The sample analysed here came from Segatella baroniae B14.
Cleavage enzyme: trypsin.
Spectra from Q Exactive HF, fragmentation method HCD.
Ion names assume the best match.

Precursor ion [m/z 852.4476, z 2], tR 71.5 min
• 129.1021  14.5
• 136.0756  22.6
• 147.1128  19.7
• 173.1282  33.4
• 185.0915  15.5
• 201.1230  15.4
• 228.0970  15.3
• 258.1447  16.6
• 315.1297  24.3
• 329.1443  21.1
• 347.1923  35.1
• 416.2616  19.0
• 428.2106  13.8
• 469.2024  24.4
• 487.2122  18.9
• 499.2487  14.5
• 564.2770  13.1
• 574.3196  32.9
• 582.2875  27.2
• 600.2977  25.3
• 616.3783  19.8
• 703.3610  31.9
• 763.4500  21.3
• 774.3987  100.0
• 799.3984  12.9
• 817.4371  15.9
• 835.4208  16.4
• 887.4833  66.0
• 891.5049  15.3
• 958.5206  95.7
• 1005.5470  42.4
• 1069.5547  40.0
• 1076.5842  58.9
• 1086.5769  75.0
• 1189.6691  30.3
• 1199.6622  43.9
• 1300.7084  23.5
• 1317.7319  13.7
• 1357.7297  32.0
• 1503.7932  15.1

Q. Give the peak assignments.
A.
ion	m/z
y10	1076.5842
y9	1005.5470
a2	173.1282
y11	1189.6691
GEQ internal	315.1297
y12-NH3	1300.7084
y7	763.4500
y6	616.3783
y4	416.2616
b3	258.1447
b2	201.1230
y8	891.5049
y14	1503.7932
GEQL internal	428.2106
y12	1317.7319

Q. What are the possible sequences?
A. TVGEQLANQFSIGLAR (90%)